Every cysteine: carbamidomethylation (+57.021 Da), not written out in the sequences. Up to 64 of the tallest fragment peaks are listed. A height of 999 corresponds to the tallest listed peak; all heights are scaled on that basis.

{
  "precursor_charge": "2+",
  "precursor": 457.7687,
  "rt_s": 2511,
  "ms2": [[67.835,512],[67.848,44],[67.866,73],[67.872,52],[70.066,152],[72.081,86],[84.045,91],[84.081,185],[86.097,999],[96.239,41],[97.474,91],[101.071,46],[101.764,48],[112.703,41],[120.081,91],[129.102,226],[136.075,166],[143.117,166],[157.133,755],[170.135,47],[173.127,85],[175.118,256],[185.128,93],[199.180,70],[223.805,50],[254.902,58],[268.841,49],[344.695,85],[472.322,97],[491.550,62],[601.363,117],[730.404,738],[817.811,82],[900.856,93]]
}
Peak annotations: immonium E-H2O 84.05, immonium L/I 86.10, a2 157.13, y1 175.12, b2 185.13, y4 472.32, y5 601.36, y6 730.40
ID: AIEEALLR
Confidence: fairly high
Next best: -
Molecular formula: C40H71N11O13; Cleavages seen: 4 of 7; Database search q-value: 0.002; Precursor neutral mass: 913.523 Da; Residues the ladder does not order: A1-I2, A5-L7

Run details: Biological source: Paramecium tetraurelia. Proteins were subjected to digestion with trypsin. Data were collected on timsTOF Pro 2.